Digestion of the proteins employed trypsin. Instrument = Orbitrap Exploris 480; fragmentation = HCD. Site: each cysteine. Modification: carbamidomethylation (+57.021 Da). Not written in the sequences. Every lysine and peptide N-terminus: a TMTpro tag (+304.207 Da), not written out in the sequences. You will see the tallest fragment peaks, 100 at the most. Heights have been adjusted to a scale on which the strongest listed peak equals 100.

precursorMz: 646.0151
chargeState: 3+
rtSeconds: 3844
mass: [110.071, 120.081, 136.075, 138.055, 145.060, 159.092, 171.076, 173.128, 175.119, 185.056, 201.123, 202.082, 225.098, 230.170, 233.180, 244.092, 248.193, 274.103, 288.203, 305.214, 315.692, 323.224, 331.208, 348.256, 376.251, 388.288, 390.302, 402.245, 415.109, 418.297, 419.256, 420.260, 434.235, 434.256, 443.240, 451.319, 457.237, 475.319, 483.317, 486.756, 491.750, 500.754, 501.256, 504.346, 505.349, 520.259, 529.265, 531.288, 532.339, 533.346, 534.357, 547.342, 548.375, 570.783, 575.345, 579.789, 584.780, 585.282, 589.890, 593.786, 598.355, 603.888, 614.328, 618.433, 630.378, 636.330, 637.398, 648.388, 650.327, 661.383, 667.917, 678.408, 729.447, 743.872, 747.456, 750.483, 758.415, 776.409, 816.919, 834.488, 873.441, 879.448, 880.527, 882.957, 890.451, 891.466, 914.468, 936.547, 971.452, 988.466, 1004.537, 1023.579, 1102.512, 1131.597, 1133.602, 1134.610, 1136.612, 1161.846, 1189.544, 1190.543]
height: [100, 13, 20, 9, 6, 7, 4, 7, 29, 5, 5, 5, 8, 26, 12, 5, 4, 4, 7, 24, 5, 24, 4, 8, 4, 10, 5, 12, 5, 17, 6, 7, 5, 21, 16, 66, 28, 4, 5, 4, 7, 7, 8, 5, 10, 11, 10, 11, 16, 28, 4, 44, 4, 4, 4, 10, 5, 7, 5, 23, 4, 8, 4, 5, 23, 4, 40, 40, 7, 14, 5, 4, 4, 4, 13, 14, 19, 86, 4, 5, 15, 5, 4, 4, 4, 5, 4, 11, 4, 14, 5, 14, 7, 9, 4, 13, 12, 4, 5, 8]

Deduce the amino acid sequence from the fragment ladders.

The precursor at m/z 646.0151, charge 3+, has a neutral mass of 1935.023 Da.

Series: y; read from: C-terminus; start: water plus a proton (19.018):
y1 451.319: +432.301 = K(+304.21)
y2 637.398: +186.079 = W
y3 750.483: +113.085 = L/I
y(n) 936.547: +186.064 = perhaps W, or A + D, or E + G (order unknown)
y(n) 1023.579: +87.032 = S
Gap from the last y ion to MH+: 912.45 = an unread stretch

b series (read from the N-terminus; start 1.007, a proton):
b1 418.297: +417.290 = L/I with the terminal +304.21
b2 532.339: +114.042 = N
b3 661.383: +129.044 = E
b4 776.409: +115.026 = tentatively D

The complement of y 1023.579 lies 137.05 from b 776.409: H

These steps get as far as LNE[115.026]HS[186.064]LWK, leaving the gaps open. Each L may be isoleucine.

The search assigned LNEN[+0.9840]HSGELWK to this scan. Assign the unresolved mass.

115.026: N[+0.9840], 115.027 by calculation
186.064: GE, 186.064 by calculation
Its calculated mass is 1935.035 Da, and the precursor gives 1935.023.

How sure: 0.99
Matched peaks: 110.07 (imm. H); 145.06 (int SG); 159.09 (imm. W); 225.10 (int HS); 244.09 (int NE); 274.10 (int SGE); 305.21 (intact tag); 390.30 (a1); 418.30 (b1); 451.32 (y1); 457.24 (b5 2+); 491.75 (b6-H2O 2+); 500.75 (b6 2+); 501.26 (b6 2+ M+1); 504.35 (a2); 520.26 (b7-H2O 2+); 529.27 (b7 2+); 532.34 (b2); 584.78 (b8-H2O 2+); 585.28 (b8-H2O 2+ M+1); 593.79 (b8 2+); 637.40 (y2); 650.33 (b9 2+); 661.38 (b3); 750.48 (y3); 776.41 (b4); 936.55 (y5); 1023.58 (y6)